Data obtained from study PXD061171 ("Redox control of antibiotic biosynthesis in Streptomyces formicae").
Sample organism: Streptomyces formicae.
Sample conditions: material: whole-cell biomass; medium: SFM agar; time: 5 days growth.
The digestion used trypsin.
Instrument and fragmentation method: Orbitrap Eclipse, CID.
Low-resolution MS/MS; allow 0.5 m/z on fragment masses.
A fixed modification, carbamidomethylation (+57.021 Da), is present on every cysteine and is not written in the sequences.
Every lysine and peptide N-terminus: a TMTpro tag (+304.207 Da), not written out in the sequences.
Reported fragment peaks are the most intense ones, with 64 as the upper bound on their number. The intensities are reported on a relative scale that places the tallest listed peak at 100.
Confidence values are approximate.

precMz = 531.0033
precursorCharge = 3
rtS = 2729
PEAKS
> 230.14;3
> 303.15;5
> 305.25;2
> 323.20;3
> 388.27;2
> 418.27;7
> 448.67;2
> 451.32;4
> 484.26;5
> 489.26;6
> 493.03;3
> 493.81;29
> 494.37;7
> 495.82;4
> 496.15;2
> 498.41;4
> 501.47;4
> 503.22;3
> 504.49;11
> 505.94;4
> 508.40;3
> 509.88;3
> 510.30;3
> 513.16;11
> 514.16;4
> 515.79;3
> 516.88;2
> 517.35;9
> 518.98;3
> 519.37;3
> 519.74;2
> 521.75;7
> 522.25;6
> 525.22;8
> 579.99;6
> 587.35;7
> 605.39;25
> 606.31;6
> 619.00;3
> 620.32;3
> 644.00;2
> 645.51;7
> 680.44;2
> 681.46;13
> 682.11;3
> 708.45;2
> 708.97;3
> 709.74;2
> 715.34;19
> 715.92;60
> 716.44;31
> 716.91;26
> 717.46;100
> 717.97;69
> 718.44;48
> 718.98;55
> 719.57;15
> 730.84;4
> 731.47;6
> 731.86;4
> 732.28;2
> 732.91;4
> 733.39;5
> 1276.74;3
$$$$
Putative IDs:
- LVQQGRPGK	90%
Modifications: only the fixed ones | Theoretical neutral mass: 1589.9863 Da | Precursor error: +1.1 ppm | Intensity explained: 14% | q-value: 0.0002 | From protein: Flavin-dependent thymidylate synthase (thyX, A0A291QGQ0) | Protein's organism: Streptomyces formicae | Measured neutral mass: 1589.988 Da
Interpreted peaks:
m/z 418.27: b1
m/z 451.32: y1
m/z 493.81: b6^2
m/z 508.40: y2
m/z 517.35: b2
m/z 525.22: p-H2O^3
m/z 605.39: y3
m/z 606.31: y3 isotope
m/z 645.51: b3